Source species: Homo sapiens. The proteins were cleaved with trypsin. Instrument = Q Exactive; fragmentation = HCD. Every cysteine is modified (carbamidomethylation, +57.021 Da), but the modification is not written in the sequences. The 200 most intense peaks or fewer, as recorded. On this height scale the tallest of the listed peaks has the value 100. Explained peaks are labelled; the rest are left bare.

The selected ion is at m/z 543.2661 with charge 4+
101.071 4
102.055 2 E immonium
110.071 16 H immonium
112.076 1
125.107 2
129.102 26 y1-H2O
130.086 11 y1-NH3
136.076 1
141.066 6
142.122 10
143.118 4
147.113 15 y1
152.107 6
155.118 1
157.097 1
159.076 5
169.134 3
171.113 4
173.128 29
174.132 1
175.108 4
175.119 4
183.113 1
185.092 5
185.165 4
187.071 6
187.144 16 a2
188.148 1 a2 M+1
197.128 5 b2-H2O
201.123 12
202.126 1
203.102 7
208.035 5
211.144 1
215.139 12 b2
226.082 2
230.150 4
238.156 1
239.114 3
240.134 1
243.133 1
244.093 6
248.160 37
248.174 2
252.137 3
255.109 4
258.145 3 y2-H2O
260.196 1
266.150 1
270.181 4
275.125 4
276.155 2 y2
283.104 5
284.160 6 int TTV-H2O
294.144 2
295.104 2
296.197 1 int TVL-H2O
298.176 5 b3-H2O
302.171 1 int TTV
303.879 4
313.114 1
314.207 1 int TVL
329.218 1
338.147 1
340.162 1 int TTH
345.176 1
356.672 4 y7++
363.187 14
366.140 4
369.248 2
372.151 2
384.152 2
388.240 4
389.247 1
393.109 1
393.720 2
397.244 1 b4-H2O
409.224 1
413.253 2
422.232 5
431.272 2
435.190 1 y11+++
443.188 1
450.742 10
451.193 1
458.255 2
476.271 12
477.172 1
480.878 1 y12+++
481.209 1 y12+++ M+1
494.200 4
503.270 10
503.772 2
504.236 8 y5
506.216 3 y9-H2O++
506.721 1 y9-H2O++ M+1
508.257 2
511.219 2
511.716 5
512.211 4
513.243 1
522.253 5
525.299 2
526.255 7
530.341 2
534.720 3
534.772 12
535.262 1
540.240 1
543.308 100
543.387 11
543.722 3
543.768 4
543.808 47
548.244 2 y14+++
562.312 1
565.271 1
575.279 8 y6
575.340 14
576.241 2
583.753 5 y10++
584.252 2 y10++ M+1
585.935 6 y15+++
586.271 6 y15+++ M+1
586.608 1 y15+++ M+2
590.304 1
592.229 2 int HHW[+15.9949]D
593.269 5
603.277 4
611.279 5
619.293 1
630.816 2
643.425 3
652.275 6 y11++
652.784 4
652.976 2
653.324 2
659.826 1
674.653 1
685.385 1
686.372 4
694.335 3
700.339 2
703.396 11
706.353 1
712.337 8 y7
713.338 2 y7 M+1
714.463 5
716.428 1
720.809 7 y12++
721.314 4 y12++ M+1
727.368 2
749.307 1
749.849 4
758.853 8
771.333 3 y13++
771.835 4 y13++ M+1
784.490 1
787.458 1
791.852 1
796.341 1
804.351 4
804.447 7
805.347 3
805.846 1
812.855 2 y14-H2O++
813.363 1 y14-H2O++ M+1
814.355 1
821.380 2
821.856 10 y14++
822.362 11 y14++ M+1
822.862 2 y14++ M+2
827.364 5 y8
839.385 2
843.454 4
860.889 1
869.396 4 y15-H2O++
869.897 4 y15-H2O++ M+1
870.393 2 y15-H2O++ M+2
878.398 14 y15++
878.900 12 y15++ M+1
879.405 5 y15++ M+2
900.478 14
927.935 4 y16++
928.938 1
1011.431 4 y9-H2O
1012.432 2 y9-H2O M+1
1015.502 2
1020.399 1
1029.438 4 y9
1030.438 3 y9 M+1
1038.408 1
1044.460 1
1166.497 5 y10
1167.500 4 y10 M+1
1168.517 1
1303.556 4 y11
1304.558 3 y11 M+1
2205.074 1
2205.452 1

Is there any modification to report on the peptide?
Yes (oxidation on W11).

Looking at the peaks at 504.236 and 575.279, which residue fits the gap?
A gap of 71.043 fits alanine (A), residue mass 71.037.

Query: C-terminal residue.
The residue is lysine (K).

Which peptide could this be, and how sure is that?
LTTVLTTHHHW[+15.9949]DHAGGNEK
Probability correct: 90%